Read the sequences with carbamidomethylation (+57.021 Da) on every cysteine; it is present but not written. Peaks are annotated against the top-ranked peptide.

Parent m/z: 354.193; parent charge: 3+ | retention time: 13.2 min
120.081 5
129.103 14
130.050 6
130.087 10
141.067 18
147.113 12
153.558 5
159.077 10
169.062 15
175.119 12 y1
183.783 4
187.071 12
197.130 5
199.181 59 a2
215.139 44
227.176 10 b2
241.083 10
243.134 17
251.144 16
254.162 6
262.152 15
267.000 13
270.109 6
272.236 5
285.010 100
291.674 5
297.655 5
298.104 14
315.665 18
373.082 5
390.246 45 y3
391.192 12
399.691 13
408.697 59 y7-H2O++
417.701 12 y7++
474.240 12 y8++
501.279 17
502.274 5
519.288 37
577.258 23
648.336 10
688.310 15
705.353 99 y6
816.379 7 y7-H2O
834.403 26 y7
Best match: LIEEEGSKR
Match probability: 80%
Other possibilities: LIEEGESKR - 15%
The order of two neighbouring residues is in doubt.
Neutral mass: 1059.557 Da

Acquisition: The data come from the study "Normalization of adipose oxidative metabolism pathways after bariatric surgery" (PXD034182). Organism of origin: Homo sapiens. The sample: material: subcutaneous abdominal adipose tissue; clinical group: morbid obesity; time: baseline (at surgery). Peptides were generated by digestion with trypsin. Acquisition: HCD on Q Exactive HF.